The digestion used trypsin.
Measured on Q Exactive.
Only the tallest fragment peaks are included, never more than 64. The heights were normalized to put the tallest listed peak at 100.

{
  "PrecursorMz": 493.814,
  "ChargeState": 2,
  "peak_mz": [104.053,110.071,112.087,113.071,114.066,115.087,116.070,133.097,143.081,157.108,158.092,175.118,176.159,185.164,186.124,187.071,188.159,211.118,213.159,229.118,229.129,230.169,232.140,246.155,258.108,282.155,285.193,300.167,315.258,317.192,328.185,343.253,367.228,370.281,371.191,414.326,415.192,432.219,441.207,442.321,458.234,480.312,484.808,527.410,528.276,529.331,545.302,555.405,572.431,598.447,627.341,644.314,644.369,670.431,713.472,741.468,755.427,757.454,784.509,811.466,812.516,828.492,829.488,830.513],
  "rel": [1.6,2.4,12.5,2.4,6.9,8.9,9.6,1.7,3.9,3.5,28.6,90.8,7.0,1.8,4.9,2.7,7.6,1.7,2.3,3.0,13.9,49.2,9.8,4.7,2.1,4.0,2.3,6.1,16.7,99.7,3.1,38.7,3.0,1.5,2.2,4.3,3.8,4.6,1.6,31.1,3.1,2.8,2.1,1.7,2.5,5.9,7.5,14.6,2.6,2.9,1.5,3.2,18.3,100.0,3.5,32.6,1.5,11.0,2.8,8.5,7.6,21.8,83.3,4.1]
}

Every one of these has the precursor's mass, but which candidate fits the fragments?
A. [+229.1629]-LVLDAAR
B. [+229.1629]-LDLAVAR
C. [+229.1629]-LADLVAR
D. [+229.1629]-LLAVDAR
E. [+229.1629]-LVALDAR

Chosen: A ([+229.1629]-LVLDAAR).

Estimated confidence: near certain
Identified fragments: b4 = 670.431 | y3 = 317.192 | y1 = 175.118 | intact tag = 230.169 | b1 = 343.253 | b5 = 741.468 | b2 = 442.321 | y1-NH3 = 158.092 | y6 = 644.369 | a1 = 315.258 | b3 = 555.405 | y2-NH3 = 229.129 | R-NH3 immonium = 112.087 | internal AA-CO = 115.087 | y5 = 545.302 | y3-NH3 = 300.167 | y2 = 246.155 | y4 = 432.219 | a2 = 414.326 | internal AA = 143.081 | y4-NH3 = 415.192 | a5 = 713.472 | y1-H2O = 157.108 | internal VLD = 328.185 | internal LD = 229.118 | internal DA = 187.071 | y5-NH3 = 528.276 | internal VL = 213.159 | internal LDAA = 371.191 | internal DAA = 258.108 | precursor-H2O(2+) = 484.808 | internal VL-CO = 185.164 | a3 = 527.410 | y6-NH3 = 627.341